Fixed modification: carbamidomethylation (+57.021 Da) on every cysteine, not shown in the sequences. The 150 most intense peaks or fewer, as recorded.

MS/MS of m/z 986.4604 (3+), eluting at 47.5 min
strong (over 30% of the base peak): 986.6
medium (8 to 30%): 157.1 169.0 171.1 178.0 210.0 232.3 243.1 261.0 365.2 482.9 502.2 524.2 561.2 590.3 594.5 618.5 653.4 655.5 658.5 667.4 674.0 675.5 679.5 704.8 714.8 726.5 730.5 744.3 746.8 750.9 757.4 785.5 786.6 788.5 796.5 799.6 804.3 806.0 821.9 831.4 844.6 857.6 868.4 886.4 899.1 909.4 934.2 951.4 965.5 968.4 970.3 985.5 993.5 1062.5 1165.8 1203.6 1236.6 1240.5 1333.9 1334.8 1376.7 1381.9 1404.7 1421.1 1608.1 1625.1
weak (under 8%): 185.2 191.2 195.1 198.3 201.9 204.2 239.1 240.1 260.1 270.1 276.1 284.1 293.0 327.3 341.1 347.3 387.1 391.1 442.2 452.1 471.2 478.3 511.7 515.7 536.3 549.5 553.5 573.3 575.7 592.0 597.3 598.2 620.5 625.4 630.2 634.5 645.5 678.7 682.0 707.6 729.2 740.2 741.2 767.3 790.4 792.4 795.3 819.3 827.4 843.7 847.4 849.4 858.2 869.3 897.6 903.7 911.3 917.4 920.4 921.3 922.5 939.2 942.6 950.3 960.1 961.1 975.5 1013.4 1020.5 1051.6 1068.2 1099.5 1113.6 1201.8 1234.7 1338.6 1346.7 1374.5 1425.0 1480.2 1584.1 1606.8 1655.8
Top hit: VGDKDTGPNTGGM[Oxidation]GAYSPAPVVTDDVHQR
Confidence: high, 90%
Not ruled out: nothing close
Mods: oxidation on M13
Elemental formula: C123H193N37O46S
Theoretical neutral mass: 2956.3621 Da
Precursor mass error: -0.9 ppm
Cleavages seen: 5 of 28
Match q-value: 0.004
Stretches of unproven order: V1-A15, P20-R29
Fragment ions:
ion	m/z
y_10	1165.8
y_11	1236.6
y_12	1333.9
y_13	1421.1
y_14	1584.1
y_14++	792.4
a_7	645.5
y_12 isotope	1334.8

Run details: Cleaved with trypsin. Spectra were acquired by HCD fragmentation. The fragment scans are low resolution (about ±0.5 m/z).